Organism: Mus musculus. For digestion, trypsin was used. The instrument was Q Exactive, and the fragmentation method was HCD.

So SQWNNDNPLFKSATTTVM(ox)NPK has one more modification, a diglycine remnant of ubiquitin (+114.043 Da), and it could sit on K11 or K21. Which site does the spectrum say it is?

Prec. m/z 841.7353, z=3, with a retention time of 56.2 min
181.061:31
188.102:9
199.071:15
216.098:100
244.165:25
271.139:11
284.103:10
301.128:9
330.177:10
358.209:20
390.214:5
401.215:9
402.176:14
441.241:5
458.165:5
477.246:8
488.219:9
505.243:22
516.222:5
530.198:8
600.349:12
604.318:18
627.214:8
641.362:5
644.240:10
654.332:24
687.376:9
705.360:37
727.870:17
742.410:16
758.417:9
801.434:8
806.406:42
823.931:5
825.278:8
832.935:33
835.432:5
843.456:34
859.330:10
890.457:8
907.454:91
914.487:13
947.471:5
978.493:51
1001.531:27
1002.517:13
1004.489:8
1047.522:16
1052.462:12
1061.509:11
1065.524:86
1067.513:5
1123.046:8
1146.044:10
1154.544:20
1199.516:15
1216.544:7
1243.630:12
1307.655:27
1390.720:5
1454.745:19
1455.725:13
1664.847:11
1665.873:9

There is a fit between y8 at 907.454, y9 at 978.493 and y10 at 1065.524 and K11, and none between y8 at 907.454, y9 at 978.493 and y10 at 1065.524 and K21. Site: K11. Peptide: SQWNNDNPLFK(gg)SATTTVM(ox)NPK.

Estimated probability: 0.99
Assignments: 188.102 is a2, 199.071 is b2-NH3, 216.098 is b2, 244.165 is y2, 301.128 is int. WN, 330.177 is int. K(gg)S, 358.209 is y3, 390.214 is int. FK(gg), 401.215 is int. K(gg)SA, 402.176 is b3, 458.165 is int. NNDN, 477.246 is int. FK(gg)S, 488.219 is y4-NH3, 505.243 is y4, 516.222 is b4, 530.198 is int. WNND, 600.349 is int. PLFK(gg), 604.318 is y5, 641.362 is y6-CH4SO, 654.332 is y11²⁺, 705.360 is y6, 727.870 is y12²⁺, 742.410 is y7-CH4SO, 758.417 is int. PLFK(gg)SA, 806.406 is y7, 823.931 is y14-H2O²⁺, 832.935 is y14²⁺, 843.456 is y8-CH4SO, 859.330 is b7, 907.454 is y8, 914.487 is y9-CH4SO, 947.471 is y16²⁺, 978.493 is y9, 1001.531 is y10-CH4SO, 1004.489 is y17²⁺, 1047.522 is y10-H2O, 1061.509 is y18²⁺, 1065.524 is y10, 1146.044 is y19-NH3²⁺, 1154.544 is y19²⁺, 1199.516 is b10-NH3, 1216.544 is b10, 1307.655 is y11, 1454.745 is y12, 1664.847 is y14